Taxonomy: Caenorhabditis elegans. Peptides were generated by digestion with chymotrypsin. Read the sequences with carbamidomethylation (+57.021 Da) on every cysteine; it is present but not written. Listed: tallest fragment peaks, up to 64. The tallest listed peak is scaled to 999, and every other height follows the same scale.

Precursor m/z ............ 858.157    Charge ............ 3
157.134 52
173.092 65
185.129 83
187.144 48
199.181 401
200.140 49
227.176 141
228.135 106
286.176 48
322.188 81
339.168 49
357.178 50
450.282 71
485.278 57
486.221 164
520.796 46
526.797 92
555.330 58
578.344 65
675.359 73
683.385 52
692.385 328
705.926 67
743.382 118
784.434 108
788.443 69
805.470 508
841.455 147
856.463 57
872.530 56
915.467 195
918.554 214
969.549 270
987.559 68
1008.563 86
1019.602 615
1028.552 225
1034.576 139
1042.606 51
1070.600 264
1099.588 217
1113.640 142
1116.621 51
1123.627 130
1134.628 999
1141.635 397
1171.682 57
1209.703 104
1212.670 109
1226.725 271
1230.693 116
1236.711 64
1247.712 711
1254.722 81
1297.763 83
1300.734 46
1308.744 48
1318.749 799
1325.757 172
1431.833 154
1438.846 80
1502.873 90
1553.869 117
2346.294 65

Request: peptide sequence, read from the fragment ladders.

The precursor ion (m/z 858.157, charge 3+) has a neutral mass of 2571.449 Da.

y ions in order from the C-terminus, measured from water plus a proton (19.018):
y2 322.188: +303.170 = possibly F + R
y3 450.282: +128.094 = K
y4 578.344: +128.062 = Q
y5 692.385: +114.041 = N
y6 805.470: +113.085 = L/I
y7 918.554: +113.084 = L/I
y8 1019.602: +101.048 = T
y9 1134.628: +115.026 = D
y10 1247.712: +113.084 = L/I
y11 1318.749: +71.037 = A
y12 1431.833: +113.084 = L/I
y13 1502.873: +71.040 = A
y 2346.294: +843.421 = an unassigned stretch
From: last y ion; to: whole peptide (MH+); difference: 226.16 = possibly L/I + L/I

b ions read from the N-terminal end; the starting point is a proton (1.007):
b2 227.176: +226.169 = possibly L/I + L/I
b 555.330: +328.154 = an unassigned stretch
b 683.385: +128.055 = Q
b 784.434: +101.049 = T
b 841.455: +57.021 = G
b 969.549: +128.094 = K
b 1070.600: +101.051 = T
b 1141.635: +71.035 = A
b 1254.722: +113.087 = L/I
b 1325.757: +71.035 = A
b 1438.846: +113.089 = L/I
b 1553.869: +115.023 = D

Reading, N- to C-terminus: [226.169][328.154]QTGKTALALDTLLNQK[303.170] (unresolved stretches are given as masses). L = Leu or Ile.

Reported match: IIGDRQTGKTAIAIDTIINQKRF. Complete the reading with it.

- II: calculated 226.168, observed 226.169
- GDR: calculated 328.150, observed 328.154
- RF: calculated 303.170, observed 303.170
Calculated mass 2571.450 Da; observed 2571.449 Da.

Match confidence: 99%
Assignments: y_9 at 1134.63, y_11 at 1318.75, y_10 at 1247.71, y_8 at 1019.60, y_6 at 805.47, a_2 at 199.18, b_11 at 1141.64, y_5 at 692.39, a_12 at 1226.73, b_9 at 969.55, b_10 at 1070.60, y_7 at 918.55, b_13 at 1325.76, y_12 at 1431.83, b_8 at 841.46, a_11 at 1113.64, b_2 at 227.18, b_11-H2O at 1123.63, b_15 at 1553.87, y_10-NH3 at 1230.69, b_7 at 784.43, internal IN at 228.14, b_10-H2O²⁺ at 526.80, y_13 at 1502.87, a_13 at 1297.76, internal AI at 185.13, y_2 at 322.19, b_12 at 1254.72, b_14 at 1438.85, y_5-NH3 at 675.36, y_3 at 450.28, y_6-NH3 at 788.44, internal TA at 173.09, y_21 at 2346.29, y_4 at 578.34, b_12-H2O at 1236.71, b_5 at 555.33, b_9²⁺ at 485.28, internal AI-CO at 157.13, b_6 at 683.39, y_9-H2O at 1116.62, a_10 at 1042.61, internal IN-CO at 200.14, internal TAI at 286.18, y_11-H2O at 1300.73